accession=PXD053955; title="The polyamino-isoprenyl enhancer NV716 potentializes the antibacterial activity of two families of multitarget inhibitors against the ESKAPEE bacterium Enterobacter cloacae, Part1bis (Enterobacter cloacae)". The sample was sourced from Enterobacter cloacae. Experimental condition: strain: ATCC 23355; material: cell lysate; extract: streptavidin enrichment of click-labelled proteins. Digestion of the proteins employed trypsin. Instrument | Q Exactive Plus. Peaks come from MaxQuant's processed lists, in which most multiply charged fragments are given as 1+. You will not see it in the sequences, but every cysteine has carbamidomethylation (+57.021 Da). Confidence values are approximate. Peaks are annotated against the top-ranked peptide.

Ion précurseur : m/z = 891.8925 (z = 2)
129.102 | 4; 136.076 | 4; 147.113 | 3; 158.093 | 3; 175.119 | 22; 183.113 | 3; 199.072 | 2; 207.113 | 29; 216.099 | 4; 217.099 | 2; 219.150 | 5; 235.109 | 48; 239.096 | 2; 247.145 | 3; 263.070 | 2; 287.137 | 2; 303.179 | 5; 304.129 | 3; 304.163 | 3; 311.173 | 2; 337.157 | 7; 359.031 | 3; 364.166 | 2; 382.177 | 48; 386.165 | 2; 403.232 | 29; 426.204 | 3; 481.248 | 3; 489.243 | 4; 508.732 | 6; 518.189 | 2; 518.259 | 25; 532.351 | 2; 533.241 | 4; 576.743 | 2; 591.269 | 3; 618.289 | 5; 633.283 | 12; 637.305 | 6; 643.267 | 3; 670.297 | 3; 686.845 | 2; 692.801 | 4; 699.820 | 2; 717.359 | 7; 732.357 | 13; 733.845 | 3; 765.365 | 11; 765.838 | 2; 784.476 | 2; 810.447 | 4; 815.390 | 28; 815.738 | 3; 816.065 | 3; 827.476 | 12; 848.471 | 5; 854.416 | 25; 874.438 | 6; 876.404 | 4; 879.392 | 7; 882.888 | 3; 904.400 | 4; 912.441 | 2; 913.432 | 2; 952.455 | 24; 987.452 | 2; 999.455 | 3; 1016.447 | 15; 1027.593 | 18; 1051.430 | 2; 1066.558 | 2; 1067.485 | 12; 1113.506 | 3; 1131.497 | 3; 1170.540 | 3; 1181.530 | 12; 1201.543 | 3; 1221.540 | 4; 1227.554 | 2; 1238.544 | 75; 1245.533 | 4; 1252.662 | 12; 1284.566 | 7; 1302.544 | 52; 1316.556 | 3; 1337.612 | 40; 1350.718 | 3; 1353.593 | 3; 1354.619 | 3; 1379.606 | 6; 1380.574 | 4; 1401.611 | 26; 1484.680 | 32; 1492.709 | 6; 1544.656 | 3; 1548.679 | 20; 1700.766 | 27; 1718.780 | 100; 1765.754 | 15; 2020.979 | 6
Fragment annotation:
  158.09 y1-NH3
  175.12 y1
  207.11 a2
  217.10 b2-H2O
  235.11 b2
  287.14 y2-NH3
  304.16 y2
  364.17 b3-H2O
  382.18 b3
  386.17 VGND internal
  403.23 y3
  481.25 b4
  508.73 y8(2+)
  518.26 y4
  633.28 y5
  643.27 y11-NH3(2+)
  692.80 y12-NH3(2+)
  732.36 y6
  765.84 y13-H2O(2+)
  815.39 y7-CH4SO
  876.40 a8
  879.39 y7
  882.89 p-H2O(2+)
  904.40 b8
  952.46 y8-CH4SO
  1016.45 y8
  1051.43 b9
  1067.49 y9-CH4SO
  1181.53 y10-CH4SO
  1201.54 b11-CH4SO
  1238.54 y11-CH4SO
  1245.53 y10
  1302.54 y11
  1316.56 b12-CH4SO
  1337.61 y12-CH4SO
  1380.57 b12
  1401.61 y12
  1484.68 y13-CH4SO
  1544.66 b14-CH4SO
  1548.68 y13
Leading candidate: SFFVGNDHM(+15.99)VDDVER
Probability correct: 99%
Could also be: n/a
PTMs: oxidation on M9
Theoretical neutral mass: 1781.7679 Da
Mass error: +1.4 ppm
Matched intensity: 61%
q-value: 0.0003
From protein: Fructose-1,6-bisphosphatase class 1 (fbp, A0A7H8UAK5)
Position in protein: 310-324